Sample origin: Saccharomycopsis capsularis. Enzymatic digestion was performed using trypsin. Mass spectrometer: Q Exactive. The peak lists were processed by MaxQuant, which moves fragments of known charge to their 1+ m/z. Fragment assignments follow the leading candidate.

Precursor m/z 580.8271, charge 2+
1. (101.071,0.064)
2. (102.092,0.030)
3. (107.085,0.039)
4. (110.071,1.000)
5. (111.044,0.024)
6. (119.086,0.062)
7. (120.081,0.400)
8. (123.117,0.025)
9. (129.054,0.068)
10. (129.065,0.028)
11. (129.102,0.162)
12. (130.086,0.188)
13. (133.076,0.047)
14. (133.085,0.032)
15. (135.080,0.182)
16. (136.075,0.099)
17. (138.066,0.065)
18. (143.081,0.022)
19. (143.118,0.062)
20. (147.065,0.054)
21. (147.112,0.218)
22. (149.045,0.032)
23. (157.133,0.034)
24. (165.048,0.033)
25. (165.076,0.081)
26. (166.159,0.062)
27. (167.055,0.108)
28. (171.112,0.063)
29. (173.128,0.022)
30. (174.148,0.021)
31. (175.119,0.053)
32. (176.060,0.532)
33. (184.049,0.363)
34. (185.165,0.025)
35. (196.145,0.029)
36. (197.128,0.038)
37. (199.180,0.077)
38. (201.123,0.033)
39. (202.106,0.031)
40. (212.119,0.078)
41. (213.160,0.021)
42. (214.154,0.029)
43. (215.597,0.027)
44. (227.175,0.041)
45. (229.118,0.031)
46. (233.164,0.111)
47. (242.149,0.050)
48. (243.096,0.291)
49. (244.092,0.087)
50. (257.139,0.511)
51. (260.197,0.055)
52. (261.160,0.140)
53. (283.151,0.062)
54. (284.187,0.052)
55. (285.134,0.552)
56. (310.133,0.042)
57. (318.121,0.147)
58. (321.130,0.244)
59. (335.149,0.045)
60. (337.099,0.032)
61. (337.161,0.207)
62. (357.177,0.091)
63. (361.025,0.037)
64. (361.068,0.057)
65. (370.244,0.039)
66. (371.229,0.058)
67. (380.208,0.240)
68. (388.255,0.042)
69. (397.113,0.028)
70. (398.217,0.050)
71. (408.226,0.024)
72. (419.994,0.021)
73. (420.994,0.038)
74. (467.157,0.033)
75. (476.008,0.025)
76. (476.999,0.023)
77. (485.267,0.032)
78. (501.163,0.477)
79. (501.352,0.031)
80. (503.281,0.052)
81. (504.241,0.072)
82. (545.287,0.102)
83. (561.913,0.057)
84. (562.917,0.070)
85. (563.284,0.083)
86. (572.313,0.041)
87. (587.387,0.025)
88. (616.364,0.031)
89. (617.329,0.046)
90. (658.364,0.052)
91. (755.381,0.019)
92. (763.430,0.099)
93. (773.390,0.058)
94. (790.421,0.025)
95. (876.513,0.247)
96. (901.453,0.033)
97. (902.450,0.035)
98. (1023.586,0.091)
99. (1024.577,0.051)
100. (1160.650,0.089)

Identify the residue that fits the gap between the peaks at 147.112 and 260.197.
The step is 113.085; leucine or isoleucine (L/I) has residue mass 113.084 and matches it.

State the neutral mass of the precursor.
The m/z less the proton mass (1.00728), all multiplied by 2, is 1159.640 Da.

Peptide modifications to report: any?
Nope.

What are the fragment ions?
110.071,immonium H
285.134,b2
257.139,a2
120.081,immonium F
876.513,y8
147.112,y1
130.086,y1-NH3
129.102,y1-H2O
1023.586,y9
101.071,immonium Q
371.229,y3-NH3
773.390,b7
260.197,y2
388.255,y3
572.313,p-NH3 2+
370.244,y3-H2O
902.450,b8 M+1
901.453,b8
587.387,y5
755.381,b7-H2O

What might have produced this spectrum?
{"HFTTSAKQLK": "very strong"}

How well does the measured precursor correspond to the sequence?
Against the calculated m/z of 580.8248, the error is +4.0 ppm.

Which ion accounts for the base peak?
The peak at m/z 110.071 is the ion immonium H, which here means the immonium ion of histidine.

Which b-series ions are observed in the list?
b2, b7 and b8.

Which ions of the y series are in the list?
y1, y2, y3, y5, y8 and y9.